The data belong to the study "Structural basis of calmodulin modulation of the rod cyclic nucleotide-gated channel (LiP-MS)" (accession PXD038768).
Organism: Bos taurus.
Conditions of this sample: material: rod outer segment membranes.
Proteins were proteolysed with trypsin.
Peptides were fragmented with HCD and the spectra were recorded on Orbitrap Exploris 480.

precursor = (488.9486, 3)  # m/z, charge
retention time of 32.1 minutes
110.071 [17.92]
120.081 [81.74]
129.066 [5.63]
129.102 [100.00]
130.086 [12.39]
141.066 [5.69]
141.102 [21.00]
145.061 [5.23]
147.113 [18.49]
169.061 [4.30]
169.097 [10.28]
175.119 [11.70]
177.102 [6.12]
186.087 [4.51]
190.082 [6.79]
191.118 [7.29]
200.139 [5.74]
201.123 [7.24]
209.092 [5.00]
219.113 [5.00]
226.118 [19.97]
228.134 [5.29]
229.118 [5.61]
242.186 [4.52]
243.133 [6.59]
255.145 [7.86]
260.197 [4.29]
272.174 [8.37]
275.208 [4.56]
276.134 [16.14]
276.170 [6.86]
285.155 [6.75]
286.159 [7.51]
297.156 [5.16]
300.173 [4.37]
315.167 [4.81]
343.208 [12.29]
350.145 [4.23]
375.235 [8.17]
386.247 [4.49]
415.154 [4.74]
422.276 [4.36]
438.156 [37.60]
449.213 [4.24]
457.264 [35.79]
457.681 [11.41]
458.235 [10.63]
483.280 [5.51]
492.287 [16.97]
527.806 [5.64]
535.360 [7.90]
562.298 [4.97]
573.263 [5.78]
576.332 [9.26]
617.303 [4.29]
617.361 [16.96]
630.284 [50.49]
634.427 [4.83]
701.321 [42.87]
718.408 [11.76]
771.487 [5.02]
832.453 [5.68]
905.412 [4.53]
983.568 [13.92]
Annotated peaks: {"y1": 147.113, "y2": 275.208, "y3": 422.276, "y4": 535.360, "y5": 634.427, "y6": 771.487, "y6++": 386.247, "y8": 983.568, "y8++": 492.287, "y9++": 527.806, "y10++": 576.332, "b2": 186.087, "y1-H2O": 129.102, "y1-NH3": 130.086, "b2-NH3": 169.061, "b3-NH3": 297.156, "b6-NH3": 562.298, "int. PN(deam)H": 350.145, "int. PN(deam)HV": 449.213, "int. PAPN(deam)HV": 617.303, "Imm-H": 110.071, "Imm-F": 120.081}
Peptide call: ANKPAPN(deam)HVIFKK, probability 95%
Formula: C68H109N19O17; Calculated monoisotopic mass: 1463.8249 Da; Precursor mass error: -0.6 ppm; Protein match: S-arrestin (SAG, P08168); Precursor neutral mass: 1463.824 Da; Order taken from the database: A1-N2, P6-N7